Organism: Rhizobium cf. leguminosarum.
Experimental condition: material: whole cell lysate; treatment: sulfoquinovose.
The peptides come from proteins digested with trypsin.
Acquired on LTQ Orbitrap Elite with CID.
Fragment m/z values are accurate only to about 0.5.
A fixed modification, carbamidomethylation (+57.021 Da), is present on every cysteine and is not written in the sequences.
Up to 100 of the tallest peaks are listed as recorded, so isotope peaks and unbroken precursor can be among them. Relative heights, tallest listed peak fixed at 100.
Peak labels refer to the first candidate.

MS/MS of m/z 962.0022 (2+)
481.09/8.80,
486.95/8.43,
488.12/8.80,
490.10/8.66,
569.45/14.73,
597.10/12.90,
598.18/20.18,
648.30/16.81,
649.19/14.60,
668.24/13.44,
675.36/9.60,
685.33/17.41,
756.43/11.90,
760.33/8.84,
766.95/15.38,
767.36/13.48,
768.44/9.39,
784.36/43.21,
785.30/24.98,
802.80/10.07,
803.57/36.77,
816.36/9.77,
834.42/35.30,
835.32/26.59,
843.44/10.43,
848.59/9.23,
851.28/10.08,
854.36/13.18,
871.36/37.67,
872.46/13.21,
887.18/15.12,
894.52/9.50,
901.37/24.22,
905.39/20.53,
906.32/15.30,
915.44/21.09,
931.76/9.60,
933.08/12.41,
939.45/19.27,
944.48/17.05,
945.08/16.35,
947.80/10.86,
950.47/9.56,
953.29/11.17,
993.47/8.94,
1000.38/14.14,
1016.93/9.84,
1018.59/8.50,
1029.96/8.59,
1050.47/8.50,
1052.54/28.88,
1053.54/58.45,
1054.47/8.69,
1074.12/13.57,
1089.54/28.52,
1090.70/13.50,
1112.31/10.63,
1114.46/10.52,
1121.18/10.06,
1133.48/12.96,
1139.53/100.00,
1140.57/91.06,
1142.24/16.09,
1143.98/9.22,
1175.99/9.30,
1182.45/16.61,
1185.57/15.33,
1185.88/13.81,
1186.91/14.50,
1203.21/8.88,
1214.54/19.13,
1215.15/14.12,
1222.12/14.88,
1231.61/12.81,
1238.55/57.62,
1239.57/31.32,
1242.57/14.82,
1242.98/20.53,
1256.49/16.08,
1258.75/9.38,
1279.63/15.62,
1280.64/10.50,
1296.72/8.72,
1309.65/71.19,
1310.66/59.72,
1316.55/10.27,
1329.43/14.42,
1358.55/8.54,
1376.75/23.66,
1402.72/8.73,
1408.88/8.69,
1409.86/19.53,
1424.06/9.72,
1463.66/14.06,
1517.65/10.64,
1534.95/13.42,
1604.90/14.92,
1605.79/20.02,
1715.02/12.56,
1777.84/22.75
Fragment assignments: 648.30 y6, 834.42 y7, 905.39 y8, 1052.54 y9, 1139.53 y10, 1238.55 y11, 1309.65 y12, 1604.90 y15, 685.33 b7, 784.36 b8, 871.36 b9, 1018.59 b10, 1089.54 b11, 1376.75 b13, 1463.66 b14, 816.36 y7-H2O, 668.24 b7-NH3, 767.36 b8-NH3, 854.36 b9-NH3, 756.43 a8, 785.30 b8 13C, 872.46 b9 13C, 906.32 y8 13C, 1090.70 b11 13C, 1140.57 y10 13C, 1239.57 y11 13C, 1310.66 y12 13C
ID: GFNPVVAVSFAWTSAIEK (99%)
Monoisotopic mass: 1921.9938 Da | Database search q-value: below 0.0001 | Order not fixed by the main ion series: G1-N3, P4-V6, A15-K18